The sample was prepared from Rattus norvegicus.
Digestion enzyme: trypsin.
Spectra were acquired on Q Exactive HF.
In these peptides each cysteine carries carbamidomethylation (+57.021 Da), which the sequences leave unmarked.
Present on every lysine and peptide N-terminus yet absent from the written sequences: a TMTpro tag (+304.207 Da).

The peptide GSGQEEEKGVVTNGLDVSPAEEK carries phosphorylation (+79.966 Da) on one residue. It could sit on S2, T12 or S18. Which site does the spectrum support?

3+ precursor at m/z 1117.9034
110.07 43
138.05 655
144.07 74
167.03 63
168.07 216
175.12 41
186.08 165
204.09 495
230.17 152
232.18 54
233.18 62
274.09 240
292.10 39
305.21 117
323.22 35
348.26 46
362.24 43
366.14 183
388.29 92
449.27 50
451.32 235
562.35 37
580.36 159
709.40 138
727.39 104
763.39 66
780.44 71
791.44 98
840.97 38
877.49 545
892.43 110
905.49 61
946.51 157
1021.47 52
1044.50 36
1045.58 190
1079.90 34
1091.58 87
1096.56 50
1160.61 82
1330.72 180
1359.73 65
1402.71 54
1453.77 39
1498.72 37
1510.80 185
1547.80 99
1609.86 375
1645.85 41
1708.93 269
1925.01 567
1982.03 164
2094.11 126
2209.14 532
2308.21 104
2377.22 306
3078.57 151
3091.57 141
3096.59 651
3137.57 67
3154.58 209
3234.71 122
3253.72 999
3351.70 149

The modification is on S18: GSGQEEEKGVVTNGLDVS(+79.97)PAEEK. Putting the modification on S18 matches b12(2+) at 905.49, b16 at 2209.14 and b17 at 2308.21; putting it on T12 does not. The ions b10 at 1609.86, b11 at 1708.93 and b16 at 2209.14 fit S18 and not S2.

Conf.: 90%
Annotation:
451.32 → y1
580.36 → y2
709.40 → y3
780.44 → y4
877.49 → y5
1044.50 → y6
362.24 → b1
449.27 → b2
763.39 → b5
892.43 → b6
1021.47 → b7
1453.77 → b8
727.39 → b8(2+)
1510.80 → b9
1609.86 → b10
1708.93 → b11
905.49 → b12(2+)
2209.14 → b16
2308.21 → b17
562.35 → y2-H2O
946.51 → y6-H3PO4
1045.58 → y7-H3PO4
1160.61 → y8-H3PO4
1330.72 → y10-H3PO4
1096.56 → b16-NH3(2+)
3351.70 → prec
305.21 → cleaved tag